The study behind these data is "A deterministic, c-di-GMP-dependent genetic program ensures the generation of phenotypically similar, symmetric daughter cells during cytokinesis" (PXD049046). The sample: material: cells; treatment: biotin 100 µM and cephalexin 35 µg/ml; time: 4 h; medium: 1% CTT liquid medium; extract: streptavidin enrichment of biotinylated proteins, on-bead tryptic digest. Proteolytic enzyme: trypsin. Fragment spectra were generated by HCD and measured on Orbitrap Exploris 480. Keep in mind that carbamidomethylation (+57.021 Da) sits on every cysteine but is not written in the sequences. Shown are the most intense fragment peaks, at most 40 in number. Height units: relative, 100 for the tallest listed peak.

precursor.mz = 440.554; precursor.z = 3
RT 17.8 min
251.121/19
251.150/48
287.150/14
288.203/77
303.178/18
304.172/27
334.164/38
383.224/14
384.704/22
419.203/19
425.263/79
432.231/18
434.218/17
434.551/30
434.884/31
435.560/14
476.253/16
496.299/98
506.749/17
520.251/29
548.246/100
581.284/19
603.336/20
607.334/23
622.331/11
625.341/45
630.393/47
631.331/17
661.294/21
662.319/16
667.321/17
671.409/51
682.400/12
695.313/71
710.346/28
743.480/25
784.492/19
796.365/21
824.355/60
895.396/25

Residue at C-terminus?
Arginine (R)

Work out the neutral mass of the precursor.
From (m/z − 1.00728) × 3 we get 1318.640 Da.

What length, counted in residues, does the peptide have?
A total of 10 residues.

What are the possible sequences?
FRDEFEAHIR [firm, 99%]

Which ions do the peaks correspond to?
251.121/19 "?"
251.150/48 "internal HI"
287.150/14 "b2-NH3"
288.203/77 "y2"
303.178/18 "?"
304.172/27 "?"
334.164/38 "?"
383.224/14 "?"
384.704/22 "?"
419.203/19 "b3"
425.263/79 "y3"
432.231/18 "?"
434.218/17 "?"
434.551/30 "precursor-H2O+++"
434.884/31 "precursor-NH3+++"
435.560/14 "?"
476.253/16 "?"
496.299/98 "y4"
506.749/17 "?"
520.251/29 "a4"
548.246/100 "b4"
581.284/19 "?"
603.336/20 "?"
607.334/23 "y5-H2O"
622.331/11 "?"
625.341/45 "y5"
630.393/47 "?"
631.331/17 "?"
661.294/21 "?"
662.319/16 "?"
667.321/17 "a5"
671.409/51 "?"
682.400/12 "?"
695.313/71 "b5"
710.346/28 "?"
743.480/25 "?"
784.492/19 "?"
796.365/21 "a6"
824.355/60 "b6"
895.396/25 "b7"

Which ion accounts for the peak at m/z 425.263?
m/z 425.263, ion y3, the last 3 residues (HIR), charge 1+.

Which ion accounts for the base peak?
Peak at m/z 548.246, assigned b4: the first 4 residues (FRDE), charge 1+.